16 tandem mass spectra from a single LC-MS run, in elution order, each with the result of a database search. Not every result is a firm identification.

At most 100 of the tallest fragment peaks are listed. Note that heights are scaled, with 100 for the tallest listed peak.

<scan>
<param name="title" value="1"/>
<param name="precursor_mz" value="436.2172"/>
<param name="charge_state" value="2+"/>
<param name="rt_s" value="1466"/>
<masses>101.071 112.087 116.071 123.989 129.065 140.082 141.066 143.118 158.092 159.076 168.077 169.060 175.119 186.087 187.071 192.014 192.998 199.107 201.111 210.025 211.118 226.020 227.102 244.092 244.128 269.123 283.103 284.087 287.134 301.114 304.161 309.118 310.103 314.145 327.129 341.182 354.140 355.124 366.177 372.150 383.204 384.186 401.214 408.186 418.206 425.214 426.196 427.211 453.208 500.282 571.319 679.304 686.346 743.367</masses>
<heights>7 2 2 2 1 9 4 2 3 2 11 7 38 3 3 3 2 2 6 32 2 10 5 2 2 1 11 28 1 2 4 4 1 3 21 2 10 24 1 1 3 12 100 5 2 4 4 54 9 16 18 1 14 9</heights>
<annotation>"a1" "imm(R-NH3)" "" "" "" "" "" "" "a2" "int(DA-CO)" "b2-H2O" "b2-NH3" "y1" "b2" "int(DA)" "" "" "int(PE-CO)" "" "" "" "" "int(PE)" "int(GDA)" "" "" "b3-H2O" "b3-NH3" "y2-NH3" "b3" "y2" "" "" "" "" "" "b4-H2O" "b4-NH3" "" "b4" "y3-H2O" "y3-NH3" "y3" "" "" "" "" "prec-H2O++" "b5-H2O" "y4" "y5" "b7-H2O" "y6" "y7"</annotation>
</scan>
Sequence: QGDAVPER
Est. probability: 0.99
Runners-up: n/a

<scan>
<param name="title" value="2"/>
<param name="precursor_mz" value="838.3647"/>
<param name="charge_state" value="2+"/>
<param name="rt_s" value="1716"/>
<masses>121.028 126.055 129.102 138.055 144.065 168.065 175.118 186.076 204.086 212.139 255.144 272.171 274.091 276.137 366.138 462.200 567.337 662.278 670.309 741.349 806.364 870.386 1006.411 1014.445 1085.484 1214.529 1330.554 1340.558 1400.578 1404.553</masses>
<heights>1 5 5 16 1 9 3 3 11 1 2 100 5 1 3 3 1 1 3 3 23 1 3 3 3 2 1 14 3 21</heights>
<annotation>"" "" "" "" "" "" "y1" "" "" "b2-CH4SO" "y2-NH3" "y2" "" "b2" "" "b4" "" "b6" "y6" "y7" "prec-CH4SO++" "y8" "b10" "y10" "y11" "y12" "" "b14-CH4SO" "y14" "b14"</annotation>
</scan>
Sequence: KM[Oxidation]ADEAGSEAGPEDPR
Est. probability: 0.99
Runners-up: n/a

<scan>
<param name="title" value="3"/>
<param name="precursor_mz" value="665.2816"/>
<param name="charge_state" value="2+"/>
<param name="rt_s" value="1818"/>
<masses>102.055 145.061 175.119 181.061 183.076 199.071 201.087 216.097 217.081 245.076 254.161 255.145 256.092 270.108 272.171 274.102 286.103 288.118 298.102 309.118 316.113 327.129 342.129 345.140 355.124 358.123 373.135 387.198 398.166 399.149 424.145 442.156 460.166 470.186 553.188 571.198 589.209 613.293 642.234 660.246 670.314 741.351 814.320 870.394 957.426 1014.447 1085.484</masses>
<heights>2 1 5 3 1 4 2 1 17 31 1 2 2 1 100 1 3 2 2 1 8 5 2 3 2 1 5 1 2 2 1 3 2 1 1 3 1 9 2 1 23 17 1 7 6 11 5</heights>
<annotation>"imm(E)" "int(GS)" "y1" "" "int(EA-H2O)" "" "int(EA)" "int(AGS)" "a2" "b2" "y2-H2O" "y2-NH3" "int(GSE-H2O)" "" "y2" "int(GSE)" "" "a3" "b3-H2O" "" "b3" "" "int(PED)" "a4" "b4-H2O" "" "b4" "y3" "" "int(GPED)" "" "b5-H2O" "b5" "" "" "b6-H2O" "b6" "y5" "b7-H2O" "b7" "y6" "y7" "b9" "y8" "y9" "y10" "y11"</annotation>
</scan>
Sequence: DEAGSEAGPEDPR
Est. probability: 0.99
Runners-up: n/a

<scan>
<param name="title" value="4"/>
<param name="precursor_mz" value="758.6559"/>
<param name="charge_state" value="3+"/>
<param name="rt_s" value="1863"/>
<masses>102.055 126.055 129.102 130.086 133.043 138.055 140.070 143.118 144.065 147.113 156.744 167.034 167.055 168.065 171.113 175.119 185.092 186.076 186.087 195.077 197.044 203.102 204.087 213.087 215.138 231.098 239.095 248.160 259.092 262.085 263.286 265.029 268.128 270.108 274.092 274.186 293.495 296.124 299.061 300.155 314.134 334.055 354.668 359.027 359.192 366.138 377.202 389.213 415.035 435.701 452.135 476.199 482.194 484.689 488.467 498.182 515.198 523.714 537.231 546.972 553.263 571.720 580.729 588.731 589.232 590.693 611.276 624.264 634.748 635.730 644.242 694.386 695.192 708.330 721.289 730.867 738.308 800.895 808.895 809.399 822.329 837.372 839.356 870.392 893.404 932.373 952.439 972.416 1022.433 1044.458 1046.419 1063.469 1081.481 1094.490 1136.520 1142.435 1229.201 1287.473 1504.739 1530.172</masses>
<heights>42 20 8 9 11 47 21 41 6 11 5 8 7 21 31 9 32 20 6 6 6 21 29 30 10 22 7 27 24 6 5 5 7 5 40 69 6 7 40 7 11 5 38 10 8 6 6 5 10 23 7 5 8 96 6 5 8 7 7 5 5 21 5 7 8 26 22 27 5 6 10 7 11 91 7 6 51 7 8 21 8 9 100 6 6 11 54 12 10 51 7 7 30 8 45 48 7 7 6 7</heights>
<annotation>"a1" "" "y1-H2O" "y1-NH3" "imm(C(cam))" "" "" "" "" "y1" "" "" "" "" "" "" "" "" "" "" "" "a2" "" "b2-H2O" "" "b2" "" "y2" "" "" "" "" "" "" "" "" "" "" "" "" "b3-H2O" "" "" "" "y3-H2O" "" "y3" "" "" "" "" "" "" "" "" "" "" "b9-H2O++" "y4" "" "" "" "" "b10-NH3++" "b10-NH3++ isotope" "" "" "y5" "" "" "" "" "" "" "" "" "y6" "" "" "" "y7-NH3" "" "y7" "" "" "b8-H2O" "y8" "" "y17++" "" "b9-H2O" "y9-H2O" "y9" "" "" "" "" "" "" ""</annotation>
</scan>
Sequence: ETTC[Carbamidomethyl]SKENNEELTNSC[Carbamidomethyl]ETK
Est. probability: 0.99
Runners-up: n/a

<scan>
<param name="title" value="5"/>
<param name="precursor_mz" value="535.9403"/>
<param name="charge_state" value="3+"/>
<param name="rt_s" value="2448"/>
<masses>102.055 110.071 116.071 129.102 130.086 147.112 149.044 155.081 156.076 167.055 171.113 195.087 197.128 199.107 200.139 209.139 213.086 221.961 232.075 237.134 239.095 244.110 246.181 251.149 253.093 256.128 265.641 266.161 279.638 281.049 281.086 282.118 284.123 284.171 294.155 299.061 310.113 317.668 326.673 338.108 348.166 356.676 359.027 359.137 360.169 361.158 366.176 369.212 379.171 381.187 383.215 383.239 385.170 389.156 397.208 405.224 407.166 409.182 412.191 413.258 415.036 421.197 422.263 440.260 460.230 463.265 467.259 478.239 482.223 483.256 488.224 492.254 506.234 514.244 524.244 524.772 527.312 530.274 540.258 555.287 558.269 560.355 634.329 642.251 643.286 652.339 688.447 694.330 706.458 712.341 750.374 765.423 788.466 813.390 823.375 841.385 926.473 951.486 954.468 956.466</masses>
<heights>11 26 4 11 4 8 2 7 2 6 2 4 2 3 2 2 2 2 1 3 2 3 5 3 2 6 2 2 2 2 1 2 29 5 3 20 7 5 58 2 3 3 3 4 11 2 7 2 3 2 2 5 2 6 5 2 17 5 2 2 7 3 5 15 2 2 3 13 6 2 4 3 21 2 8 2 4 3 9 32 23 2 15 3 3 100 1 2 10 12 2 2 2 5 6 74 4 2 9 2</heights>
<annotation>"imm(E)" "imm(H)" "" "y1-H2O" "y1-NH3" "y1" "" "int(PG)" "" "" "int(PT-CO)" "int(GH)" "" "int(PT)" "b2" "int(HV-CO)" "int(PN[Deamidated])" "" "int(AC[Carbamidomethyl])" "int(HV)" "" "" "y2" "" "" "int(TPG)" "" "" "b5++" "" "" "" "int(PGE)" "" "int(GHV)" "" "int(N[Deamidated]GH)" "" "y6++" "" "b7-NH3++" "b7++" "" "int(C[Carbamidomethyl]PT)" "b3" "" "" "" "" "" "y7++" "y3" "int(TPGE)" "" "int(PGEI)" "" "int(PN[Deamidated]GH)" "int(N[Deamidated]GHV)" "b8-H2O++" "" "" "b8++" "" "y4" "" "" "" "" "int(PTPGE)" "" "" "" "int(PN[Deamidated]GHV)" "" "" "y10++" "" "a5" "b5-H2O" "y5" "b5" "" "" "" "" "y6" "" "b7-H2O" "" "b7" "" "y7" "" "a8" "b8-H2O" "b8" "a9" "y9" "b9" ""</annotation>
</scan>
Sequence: KAC[Carbamidomethyl]PTPGEIPN[Deamidated]GHVK
Est. probability: 0.99
Runners-up: n/a

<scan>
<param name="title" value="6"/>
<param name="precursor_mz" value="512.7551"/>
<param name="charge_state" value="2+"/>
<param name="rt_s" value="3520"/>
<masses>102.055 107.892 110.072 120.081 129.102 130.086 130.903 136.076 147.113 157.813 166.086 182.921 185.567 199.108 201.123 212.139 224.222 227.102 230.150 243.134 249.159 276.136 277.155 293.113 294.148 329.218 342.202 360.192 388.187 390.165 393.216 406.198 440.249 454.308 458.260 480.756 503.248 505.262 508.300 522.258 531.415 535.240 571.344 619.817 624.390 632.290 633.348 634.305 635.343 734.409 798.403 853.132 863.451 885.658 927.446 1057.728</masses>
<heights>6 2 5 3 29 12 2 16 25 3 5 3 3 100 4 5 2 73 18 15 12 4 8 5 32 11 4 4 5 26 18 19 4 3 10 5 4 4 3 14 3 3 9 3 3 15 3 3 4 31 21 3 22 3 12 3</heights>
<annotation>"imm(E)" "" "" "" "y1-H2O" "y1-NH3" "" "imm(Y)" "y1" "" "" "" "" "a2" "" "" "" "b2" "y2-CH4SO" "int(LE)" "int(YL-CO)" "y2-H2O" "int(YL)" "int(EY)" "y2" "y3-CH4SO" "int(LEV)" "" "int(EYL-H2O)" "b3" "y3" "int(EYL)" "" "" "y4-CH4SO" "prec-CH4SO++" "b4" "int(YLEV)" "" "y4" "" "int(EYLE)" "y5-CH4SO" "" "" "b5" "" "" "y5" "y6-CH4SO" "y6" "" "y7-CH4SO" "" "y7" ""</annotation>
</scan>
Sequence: PEYLEVM[Oxidation]K
Est. probability: 0.99
Runners-up: n/a

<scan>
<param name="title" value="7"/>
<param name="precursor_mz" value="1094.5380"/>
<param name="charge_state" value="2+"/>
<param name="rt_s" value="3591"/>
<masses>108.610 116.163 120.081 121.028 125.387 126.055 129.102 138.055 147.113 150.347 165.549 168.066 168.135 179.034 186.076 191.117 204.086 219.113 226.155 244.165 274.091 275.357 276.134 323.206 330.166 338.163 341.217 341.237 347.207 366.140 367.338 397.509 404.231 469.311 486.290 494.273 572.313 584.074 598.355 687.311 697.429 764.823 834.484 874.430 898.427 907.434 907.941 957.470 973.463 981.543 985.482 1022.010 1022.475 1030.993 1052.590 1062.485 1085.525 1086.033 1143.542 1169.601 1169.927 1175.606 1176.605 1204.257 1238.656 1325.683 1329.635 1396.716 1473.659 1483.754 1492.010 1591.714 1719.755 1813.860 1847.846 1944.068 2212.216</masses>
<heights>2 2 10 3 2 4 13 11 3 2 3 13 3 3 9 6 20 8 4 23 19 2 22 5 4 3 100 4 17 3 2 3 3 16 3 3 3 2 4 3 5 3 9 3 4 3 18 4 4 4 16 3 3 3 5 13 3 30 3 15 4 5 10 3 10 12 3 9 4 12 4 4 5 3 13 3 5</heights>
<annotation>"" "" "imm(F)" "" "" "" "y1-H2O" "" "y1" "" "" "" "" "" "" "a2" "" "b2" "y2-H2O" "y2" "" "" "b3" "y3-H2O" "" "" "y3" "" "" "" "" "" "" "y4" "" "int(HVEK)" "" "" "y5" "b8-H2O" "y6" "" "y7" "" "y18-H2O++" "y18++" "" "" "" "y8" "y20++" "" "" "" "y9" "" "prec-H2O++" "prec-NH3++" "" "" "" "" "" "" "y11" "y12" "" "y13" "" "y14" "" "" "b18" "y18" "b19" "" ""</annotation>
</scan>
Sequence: FAGVGSGESASGEAFHVEKPPK
Est. probability: 0.99
Runners-up: n/a

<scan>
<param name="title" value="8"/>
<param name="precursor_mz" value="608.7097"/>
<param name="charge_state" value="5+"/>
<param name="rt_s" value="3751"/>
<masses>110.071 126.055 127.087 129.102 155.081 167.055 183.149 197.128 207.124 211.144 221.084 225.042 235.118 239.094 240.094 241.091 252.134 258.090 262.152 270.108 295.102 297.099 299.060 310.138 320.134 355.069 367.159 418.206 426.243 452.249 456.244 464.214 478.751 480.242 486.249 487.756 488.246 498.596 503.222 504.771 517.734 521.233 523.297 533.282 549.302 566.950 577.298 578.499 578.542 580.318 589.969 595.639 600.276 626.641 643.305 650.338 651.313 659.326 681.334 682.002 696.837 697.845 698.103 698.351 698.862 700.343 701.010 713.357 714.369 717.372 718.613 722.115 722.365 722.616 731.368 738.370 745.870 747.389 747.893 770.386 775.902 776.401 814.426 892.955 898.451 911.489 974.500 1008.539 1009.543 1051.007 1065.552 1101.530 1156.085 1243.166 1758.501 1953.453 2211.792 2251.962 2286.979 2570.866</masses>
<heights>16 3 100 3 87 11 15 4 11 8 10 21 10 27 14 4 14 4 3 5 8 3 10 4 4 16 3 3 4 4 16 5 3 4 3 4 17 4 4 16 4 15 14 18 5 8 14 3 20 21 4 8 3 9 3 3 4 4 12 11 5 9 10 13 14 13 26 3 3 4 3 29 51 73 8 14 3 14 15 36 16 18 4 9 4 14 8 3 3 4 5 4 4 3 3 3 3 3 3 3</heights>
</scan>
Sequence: unknown

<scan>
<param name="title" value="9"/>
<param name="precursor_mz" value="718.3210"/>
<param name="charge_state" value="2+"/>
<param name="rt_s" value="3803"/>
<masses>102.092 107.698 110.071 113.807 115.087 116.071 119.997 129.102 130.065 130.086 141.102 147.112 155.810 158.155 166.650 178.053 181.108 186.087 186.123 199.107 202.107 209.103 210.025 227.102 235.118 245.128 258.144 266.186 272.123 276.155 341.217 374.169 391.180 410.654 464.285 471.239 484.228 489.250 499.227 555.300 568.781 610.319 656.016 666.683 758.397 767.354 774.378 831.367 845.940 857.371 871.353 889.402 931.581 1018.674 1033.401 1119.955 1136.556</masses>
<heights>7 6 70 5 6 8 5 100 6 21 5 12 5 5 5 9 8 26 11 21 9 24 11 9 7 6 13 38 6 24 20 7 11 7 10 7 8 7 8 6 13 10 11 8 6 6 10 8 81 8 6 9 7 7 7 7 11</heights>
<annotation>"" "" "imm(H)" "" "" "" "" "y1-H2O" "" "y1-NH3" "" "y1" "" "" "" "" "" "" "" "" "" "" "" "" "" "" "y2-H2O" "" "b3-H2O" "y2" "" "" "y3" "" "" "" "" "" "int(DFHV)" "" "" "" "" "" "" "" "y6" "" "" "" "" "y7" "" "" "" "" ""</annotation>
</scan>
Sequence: STTEQDFHVDEK
Est. probability: 0.90
Runners-up: n/a

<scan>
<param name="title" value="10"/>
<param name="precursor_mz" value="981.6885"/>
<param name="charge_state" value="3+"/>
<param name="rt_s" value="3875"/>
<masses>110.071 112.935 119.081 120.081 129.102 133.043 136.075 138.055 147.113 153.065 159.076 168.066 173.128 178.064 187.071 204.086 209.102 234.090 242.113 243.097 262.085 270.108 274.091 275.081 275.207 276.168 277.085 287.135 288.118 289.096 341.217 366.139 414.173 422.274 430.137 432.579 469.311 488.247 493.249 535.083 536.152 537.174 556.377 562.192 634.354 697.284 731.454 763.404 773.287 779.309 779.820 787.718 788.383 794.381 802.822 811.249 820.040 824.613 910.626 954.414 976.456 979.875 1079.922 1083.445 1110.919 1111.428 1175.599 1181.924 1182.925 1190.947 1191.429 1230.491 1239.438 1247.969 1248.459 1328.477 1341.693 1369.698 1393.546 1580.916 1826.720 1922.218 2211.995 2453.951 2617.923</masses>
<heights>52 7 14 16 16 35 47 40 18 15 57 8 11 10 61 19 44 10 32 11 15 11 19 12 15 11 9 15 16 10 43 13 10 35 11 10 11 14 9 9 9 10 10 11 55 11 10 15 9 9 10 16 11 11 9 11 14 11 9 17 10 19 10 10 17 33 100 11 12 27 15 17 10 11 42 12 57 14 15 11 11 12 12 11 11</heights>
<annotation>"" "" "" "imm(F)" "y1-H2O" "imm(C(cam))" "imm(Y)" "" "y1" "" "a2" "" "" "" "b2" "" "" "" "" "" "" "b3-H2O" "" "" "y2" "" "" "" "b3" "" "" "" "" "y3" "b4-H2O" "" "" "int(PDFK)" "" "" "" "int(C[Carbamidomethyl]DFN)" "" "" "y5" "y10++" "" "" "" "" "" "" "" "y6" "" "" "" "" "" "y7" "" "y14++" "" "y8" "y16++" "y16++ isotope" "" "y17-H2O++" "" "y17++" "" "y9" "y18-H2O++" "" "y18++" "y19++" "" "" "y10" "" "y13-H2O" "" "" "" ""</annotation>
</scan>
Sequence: DATC[Carbamidomethyl]N[Deamidated]C[Carbamidomethyl]DFNC[Carbamidomethyl]QYYM[Oxidation]EC[Carbamidomethyl]C[Carbamidomethyl]PDFKK
Est. probability: 0.55
Runners-up: DATC[Carbamidomethyl]NC[Carbamidomethyl]DFN[Deamidated]C[Carbamidomethyl]QYYM[Oxidation]EC[Carbamidomethyl]C[Carbamidomethyl]PDFKK (0.25); DATC[Carbamidomethyl]NC[Carbamidomethyl]DFNC[Carbamidomethyl]Q[Deamidated]YYM[Oxidation]EC[Carbamidomethyl]C[Carbamidomethyl]PDFKK (0.05)

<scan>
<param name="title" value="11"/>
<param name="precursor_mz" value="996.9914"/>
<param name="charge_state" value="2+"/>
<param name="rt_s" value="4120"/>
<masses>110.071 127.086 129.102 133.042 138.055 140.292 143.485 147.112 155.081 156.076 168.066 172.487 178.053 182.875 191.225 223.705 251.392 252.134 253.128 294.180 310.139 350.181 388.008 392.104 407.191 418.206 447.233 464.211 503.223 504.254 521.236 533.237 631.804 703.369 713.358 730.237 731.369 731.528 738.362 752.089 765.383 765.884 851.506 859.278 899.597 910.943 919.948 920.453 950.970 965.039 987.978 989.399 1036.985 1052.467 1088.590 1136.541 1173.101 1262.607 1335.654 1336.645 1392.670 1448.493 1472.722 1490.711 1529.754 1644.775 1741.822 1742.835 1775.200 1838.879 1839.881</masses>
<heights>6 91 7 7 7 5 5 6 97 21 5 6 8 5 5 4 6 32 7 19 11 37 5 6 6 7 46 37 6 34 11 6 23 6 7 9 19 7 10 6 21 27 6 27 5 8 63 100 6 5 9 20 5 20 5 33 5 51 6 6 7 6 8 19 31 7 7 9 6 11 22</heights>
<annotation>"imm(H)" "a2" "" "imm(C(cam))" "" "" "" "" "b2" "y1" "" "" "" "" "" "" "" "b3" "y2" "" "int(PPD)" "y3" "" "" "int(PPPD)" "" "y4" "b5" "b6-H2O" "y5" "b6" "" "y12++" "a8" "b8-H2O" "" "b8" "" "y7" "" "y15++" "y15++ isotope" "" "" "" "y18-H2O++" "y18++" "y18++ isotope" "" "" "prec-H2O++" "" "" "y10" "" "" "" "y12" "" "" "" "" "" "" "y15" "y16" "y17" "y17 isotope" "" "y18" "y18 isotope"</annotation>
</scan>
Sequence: GPPPDGPLPLGPC[Carbamidomethyl]PHGPPPH
Est. probability: 0.99
Runners-up: n/a

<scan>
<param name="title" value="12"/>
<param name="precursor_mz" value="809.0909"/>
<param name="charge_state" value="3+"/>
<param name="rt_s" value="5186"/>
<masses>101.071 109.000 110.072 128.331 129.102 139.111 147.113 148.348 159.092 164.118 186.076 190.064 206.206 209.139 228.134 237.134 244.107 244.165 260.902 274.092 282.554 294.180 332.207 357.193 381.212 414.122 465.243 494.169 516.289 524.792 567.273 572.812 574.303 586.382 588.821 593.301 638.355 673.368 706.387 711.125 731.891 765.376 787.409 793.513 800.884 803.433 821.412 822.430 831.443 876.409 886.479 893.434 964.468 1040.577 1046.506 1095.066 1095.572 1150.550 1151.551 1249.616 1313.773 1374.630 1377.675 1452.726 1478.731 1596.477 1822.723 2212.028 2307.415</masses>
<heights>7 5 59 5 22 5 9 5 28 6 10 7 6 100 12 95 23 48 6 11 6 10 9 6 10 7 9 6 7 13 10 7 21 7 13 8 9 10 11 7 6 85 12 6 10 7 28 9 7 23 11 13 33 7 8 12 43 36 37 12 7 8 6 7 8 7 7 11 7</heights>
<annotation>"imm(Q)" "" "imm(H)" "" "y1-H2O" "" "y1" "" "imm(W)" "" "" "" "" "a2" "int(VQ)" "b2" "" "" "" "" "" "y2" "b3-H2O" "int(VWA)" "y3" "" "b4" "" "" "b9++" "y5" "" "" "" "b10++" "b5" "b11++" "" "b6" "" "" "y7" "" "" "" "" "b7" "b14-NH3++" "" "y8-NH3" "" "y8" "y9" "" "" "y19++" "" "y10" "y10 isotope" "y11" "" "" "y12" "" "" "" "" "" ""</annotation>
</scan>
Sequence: HVLN[Deamidated]QIDKVQVWAQPTGESFK
Est. probability: 0.95
Runners-up: n/a

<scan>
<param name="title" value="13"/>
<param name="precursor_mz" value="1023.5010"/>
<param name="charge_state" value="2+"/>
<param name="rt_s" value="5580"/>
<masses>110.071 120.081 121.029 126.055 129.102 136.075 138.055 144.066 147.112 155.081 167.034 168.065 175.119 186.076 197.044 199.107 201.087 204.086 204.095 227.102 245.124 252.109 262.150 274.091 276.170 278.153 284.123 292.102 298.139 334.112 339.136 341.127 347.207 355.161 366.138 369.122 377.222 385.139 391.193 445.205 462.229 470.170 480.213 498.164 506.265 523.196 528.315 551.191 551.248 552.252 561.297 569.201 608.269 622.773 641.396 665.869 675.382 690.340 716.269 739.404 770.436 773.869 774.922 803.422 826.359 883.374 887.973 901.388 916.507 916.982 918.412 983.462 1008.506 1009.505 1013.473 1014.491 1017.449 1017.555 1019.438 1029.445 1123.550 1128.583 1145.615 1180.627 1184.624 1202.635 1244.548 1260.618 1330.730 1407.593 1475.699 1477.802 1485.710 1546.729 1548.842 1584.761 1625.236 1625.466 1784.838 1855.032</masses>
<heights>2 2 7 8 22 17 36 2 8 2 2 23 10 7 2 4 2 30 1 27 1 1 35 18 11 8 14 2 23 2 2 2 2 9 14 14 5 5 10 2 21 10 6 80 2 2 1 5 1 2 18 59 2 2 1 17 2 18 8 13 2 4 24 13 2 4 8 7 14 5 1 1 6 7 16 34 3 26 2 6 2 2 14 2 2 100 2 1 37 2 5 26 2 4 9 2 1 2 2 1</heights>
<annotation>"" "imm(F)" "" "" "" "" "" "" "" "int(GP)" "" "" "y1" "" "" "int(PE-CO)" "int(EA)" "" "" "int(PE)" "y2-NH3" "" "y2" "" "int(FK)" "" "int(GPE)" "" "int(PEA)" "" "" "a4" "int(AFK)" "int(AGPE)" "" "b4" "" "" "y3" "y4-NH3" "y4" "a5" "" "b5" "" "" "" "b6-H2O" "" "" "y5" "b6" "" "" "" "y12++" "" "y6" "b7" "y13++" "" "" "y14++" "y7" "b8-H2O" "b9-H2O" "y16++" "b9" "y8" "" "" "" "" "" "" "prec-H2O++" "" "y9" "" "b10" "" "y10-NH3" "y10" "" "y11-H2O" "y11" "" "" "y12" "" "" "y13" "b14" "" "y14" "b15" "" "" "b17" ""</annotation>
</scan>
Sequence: C[Pyro-carbamidomethyl]AGPEAFKGQTLLEVAESR
Est. probability: 0.70
Runners-up: n/a

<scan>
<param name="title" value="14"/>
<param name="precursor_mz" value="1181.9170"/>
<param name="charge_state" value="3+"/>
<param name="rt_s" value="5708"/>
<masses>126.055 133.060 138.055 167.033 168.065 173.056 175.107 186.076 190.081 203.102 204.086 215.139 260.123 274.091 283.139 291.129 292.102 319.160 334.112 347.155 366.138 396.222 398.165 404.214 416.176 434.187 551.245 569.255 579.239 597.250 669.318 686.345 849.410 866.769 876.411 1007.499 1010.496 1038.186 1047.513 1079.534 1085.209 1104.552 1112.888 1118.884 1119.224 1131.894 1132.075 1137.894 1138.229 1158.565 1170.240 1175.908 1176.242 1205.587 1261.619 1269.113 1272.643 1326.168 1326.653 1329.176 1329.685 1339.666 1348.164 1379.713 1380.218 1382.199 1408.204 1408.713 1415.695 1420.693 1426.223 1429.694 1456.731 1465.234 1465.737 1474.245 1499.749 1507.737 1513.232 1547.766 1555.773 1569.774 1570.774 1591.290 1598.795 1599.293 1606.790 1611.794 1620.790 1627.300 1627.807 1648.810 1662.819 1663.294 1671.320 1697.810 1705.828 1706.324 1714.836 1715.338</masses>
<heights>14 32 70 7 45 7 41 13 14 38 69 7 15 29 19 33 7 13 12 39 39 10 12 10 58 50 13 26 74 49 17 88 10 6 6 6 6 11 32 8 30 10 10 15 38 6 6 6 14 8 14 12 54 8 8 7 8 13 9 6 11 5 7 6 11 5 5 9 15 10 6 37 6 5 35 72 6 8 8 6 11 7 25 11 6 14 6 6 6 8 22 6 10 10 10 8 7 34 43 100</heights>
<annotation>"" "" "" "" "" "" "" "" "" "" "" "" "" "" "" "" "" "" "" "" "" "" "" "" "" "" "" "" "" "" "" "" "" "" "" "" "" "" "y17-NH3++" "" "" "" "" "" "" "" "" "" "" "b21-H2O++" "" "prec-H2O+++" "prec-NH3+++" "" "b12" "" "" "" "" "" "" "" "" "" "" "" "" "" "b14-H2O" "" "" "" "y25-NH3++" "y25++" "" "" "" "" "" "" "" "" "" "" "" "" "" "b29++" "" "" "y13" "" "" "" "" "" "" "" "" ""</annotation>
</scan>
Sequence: GLNM[Carbamidomethyl]AATFIGNNTAIQELFNRVSEHFSAMFR
Est. probability: 0.20
Runners-up: M[Oxidation]ATTAELFEEPFVADEYIERLVWRTPGGGSR (0.15)

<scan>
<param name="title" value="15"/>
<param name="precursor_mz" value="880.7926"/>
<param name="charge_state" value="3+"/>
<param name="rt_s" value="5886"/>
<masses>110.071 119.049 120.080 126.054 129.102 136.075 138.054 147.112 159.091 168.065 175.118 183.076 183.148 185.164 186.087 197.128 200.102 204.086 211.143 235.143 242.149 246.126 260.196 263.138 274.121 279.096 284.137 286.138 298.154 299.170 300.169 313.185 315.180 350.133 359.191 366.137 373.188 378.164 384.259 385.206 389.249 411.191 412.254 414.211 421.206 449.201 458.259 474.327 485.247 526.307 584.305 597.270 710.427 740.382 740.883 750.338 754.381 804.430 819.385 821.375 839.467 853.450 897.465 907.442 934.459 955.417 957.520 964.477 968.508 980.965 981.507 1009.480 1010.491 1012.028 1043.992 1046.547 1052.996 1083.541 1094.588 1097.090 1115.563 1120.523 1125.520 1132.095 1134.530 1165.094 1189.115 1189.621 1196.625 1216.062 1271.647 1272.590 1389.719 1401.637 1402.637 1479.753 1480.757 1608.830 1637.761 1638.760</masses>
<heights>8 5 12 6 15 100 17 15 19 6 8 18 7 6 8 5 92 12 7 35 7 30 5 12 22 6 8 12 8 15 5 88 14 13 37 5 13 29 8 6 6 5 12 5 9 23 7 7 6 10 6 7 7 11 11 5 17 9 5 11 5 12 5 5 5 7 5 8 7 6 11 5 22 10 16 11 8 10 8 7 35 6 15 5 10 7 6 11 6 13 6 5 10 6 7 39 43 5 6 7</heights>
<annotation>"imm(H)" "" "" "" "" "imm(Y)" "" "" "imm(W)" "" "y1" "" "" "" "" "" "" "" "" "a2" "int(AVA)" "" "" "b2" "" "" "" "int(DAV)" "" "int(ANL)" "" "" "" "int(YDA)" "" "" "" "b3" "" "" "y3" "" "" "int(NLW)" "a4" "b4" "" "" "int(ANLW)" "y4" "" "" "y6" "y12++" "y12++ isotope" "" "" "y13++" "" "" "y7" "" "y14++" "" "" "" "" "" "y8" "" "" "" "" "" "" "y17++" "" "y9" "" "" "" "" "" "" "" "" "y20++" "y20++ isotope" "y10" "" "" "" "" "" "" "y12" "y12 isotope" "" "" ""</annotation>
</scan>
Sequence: VYDAVANLWKPWLDEEAIHTLR selected as M+1
Est. probability: 0.99
Runners-up: n/a

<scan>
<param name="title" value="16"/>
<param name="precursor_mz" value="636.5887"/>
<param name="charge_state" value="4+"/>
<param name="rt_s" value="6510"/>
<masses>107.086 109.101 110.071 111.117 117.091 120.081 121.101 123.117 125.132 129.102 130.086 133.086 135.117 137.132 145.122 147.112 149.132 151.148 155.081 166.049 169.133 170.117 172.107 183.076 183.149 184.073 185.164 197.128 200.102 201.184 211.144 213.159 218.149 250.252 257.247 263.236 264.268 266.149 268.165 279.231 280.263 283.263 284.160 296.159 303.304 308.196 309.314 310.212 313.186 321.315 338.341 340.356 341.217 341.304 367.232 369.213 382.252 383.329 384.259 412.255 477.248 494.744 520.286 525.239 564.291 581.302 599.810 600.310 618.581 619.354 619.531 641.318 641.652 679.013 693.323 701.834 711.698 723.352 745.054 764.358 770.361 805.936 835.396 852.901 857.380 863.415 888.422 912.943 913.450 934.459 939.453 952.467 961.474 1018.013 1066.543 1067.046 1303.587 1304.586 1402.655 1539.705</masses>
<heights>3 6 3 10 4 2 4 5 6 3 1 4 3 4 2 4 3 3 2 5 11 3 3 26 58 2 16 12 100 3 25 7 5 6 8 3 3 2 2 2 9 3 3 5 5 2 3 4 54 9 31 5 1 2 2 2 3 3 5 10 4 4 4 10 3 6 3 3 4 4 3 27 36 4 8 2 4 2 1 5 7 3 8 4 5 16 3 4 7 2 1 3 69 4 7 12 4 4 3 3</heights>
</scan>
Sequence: unidentified

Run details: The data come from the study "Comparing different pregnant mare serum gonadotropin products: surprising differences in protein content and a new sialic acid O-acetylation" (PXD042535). Organism: Equus caballus. The study compares the protein composition and the site-specific N-glycosylation of four commercial pregnant mare serum gonadotropin (equine chorionic gonadotropin) products by proteomics. Each product is one run, analysed for protein identification and glycopeptides. 50 µg of each product digested by modified FASP (3K MWCO filter, DTT reduction, iodoacetamide alkylation) with trypsin or GluC for 16 h, C18 ZipTip desalting; LC-MS/MS on Q Exactive. Sample conditions: material: pregnant mare serum gonadotropin product; product: company D. Cleavage enzyme: trypsin. MS/MS acquired on Q Exactive.